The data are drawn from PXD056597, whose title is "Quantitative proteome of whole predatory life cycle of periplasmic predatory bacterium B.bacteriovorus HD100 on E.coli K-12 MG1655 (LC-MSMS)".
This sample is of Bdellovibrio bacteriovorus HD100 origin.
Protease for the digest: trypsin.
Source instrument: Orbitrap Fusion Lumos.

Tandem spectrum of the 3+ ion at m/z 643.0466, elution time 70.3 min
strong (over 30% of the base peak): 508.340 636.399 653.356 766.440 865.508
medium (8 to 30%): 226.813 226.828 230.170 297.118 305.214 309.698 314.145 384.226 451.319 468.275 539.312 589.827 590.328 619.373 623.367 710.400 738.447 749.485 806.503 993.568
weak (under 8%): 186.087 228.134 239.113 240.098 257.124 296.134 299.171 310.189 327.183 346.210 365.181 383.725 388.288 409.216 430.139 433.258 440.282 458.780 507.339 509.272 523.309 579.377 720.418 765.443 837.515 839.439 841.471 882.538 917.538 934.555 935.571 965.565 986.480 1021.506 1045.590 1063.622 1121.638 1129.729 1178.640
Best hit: [+304.2071]-YANLVQQGLQGK[+304.2071] - very strong
Modified residues: a TMTpro tag on the N-terminus and a TMTpro tag on K12; Chemical formula: C74[13C]14H145N19[15N]4O24; Explained intensity: 72%; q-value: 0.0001; From protein: Uncharacterized protein (Bd2072, Q6MLE0); Species: Bdellovibrio bacteriovorus
Annotated peaks: internal AN (186.087); internal NL (228.134); internal QQ (257.124); internal ANL (299.171); intact tag (305.214); y3-NH3^2 (310.189); internal QQG (314.145); a1 (440.282); y1 (451.319); b1 (468.275); y2 (508.340); b2 (539.312); y3-NH3 (619.373); y3 (636.399); b3 (653.356); a4 (738.447); y4 (749.485); b4 (766.440); y5 (806.503); a5 (837.515); b5 (865.508); y6-NH3 (917.538); y6 (934.555); a6 (965.565); b6 (993.568); y7-NH3 (1045.590); b8 (1178.640)